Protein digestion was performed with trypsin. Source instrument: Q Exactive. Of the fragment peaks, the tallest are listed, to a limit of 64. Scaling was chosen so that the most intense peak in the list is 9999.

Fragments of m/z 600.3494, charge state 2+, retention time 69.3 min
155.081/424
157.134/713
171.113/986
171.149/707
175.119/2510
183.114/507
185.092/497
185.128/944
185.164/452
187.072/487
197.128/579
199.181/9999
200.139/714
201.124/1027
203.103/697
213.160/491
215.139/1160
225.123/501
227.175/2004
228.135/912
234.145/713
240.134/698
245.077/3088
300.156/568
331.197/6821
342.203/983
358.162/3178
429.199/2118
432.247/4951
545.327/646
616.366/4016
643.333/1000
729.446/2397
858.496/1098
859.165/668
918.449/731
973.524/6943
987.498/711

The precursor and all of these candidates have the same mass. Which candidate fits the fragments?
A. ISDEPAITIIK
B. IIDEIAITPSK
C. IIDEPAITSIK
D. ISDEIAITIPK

Choose B, IIDEIAITPSK. How many b and y ions does each candidate match? 1 for A, 10 for B, 5 for C and 1 for D.

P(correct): 0.99
Annotated peaks: 157.13 is int(IA-CO) | 185.09 is int(PS) | 185.13 is int(IA) | 197.13 is int(IT-H2O) | 199.18 is a2 | 215.14 is int(IT) | 227.18 is b2 | 234.15 is y2 | 245.08 is int(DE) | 331.20 is y3 | 342.20 is b3 | 358.16 is int(IDE) | 429.20 is int(DEIA) | 432.25 is y4 | 545.33 is y5 | 616.37 is y6 | 729.45 is y7 | 858.50 is y8 | 973.52 is y9